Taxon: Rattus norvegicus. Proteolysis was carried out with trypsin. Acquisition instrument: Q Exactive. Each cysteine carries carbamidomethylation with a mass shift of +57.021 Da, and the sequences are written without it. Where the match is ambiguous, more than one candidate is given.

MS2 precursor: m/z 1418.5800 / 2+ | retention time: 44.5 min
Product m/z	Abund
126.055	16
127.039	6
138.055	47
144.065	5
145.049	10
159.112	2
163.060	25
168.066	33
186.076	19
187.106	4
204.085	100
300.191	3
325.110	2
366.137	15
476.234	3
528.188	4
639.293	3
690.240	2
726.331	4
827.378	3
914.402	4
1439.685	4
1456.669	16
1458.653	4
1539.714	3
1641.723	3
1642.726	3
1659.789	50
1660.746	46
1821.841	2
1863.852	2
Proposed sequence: SVLEN(+1378.48)STSYEEAK as its M+1 isotope
Match probability: 90%
Competing matches: none found
Theoretical neutral mass: 2834.1486 Da | Cleavages seen: 7 of 12 | Organism: Rattus norvegicus | Residues the ladder does not order: S1-V2, E4-N5, E10-K13
Peak assignments:
  138.055 oxonium HexNAc fragment
  144.065 oxonium HexNAc fragment
  159.112 a2
  168.066 oxonium HexNAc-2H2O
  186.076 oxonium HexNAc-H2O
  187.106 b2
  204.085 oxonium HexNAc
  300.191 b3
  366.137 oxonium HexHexNAc
  476.234 y4
  528.188 oxonium Hex2HexNAc
  639.293 y5
  726.331 y6
  827.378 y7
  914.402 y8
  1456.669 Y0
  1659.789 Y1